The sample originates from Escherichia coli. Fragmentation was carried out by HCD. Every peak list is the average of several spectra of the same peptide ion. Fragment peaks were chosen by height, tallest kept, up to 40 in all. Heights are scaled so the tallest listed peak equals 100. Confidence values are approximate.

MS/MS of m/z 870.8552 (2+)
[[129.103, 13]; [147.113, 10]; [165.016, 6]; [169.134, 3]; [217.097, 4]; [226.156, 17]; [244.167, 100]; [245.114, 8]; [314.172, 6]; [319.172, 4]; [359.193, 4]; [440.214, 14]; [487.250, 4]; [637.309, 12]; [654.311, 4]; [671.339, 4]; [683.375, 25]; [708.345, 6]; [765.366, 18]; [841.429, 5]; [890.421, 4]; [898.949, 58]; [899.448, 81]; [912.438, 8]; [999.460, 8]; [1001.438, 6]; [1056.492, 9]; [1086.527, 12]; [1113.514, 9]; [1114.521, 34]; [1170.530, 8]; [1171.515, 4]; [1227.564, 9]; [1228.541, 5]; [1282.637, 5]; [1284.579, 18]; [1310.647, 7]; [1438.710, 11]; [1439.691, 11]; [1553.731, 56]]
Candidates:
  FSSC(+31.99)GGGGGSFGAGGGFGSR (99%)
Molecular formula: C71H101N23O27S
Matched intensity: 19%
Order not fixed by the main ion series: F1-C4, G14-F17, G18-R20
Matched peaks:
[[129.103, 13] none; [147.113, 10] none; [165.016, 6] none; [169.134, 3] none; [217.097, 4] b2-H2O; [226.156, 17] none; [244.167, 100] none; [245.114, 8] none; [314.172, 6] none; [319.172, 4] y3; [359.193, 4] none; [440.214, 14] none; [487.250, 4] none; [637.309, 12] y7; [654.311, 4] none; [671.339, 4] none; [683.375, 25] none; [708.345, 6] y8; [765.366, 18] y9; [841.429, 5] none; [890.421, 4] none; [898.949, 58] none; [899.448, 81] none; [912.438, 8] y10; [999.460, 8] y11; [1001.438, 6] none; [1056.492, 9] y12; [1086.527, 12] none; [1113.514, 9] y13; [1114.521, 34] none; [1170.530, 8] y14; [1171.515, 4] y14 isotope; [1227.564, 9] y15; [1228.541, 5] none; [1282.637, 5] none; [1284.579, 18] y16; [1310.647, 7] none; [1438.710, 11] none; [1439.691, 11] none; [1553.731, 56] none]